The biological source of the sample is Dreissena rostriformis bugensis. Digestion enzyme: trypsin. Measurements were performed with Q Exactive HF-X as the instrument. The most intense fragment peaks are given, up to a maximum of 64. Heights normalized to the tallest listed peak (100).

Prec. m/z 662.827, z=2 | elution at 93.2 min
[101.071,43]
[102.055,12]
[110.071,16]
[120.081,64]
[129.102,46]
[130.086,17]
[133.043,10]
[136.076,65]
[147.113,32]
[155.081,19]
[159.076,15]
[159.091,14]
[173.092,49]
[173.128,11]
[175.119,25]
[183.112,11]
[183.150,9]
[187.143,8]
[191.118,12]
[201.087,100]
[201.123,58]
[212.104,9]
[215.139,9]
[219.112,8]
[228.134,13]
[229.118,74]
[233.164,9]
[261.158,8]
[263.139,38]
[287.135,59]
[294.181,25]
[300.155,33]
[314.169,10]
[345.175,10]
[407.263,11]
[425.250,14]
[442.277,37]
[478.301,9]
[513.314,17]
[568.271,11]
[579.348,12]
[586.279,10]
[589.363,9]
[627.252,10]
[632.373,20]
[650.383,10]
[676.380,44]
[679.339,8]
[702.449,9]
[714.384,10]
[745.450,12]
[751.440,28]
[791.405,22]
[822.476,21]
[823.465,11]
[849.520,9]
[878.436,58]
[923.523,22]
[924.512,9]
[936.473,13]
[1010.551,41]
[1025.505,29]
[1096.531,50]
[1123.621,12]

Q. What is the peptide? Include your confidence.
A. VEAFSDYAPLGR
P(correct): 99%

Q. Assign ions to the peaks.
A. 102.055: E immonium, 120.081: F immonium, 136.076: Y immonium, 175.119: y1+, 201.123: a2+, 229.118: b2+, 300.155: b3+, 425.250: y4-NH3+, 442.277: y4+, 513.314: y5+, 676.380: y6+, 791.405: y7+, 878.436: y8+, 1025.505: y9+

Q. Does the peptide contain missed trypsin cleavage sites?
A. It has none.

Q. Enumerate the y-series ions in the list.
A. y1, y4, y5, y6, y7, y8 and y9.

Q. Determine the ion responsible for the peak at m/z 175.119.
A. m/z 175.119, ion y1+, the last residue (R), charge 1+.